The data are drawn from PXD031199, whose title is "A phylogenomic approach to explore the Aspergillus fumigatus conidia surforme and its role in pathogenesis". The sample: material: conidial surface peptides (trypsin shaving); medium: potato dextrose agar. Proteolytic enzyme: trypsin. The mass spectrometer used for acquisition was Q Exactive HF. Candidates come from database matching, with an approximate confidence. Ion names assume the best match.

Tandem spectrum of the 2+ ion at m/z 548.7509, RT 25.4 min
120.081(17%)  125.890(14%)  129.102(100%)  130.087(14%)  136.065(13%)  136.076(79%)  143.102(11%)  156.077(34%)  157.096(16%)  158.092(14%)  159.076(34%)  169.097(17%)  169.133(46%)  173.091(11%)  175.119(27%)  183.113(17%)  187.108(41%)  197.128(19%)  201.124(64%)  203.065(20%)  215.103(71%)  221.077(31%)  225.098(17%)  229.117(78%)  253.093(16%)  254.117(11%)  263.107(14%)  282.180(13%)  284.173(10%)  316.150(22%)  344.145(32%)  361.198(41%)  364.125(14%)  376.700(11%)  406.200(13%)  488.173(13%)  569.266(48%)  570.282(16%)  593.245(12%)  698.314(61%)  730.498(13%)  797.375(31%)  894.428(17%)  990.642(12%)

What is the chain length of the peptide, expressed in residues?
Peptide length = 10 residues.

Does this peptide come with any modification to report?
No modification to report.

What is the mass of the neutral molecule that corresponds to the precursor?
In daltons, 1095.487, from (m/z − 1.00728) × 2.

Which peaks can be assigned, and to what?
* 175.119 = y1 +R
* 406.200 = y4 +SGS
* 569.266 = y5 +Y
* 698.314 = y6 +E
* 797.375 = y7 +V
* 894.428 = y8 +P
* 203.065 = b2 +DS
* 158.092 = y1-NH3
* 136.076 = Imm-Y

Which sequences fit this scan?
DSPVEYSGSR (confidence 99%)

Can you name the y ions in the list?
y1, y4, y5, y6, y7 and y8.

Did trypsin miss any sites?
No.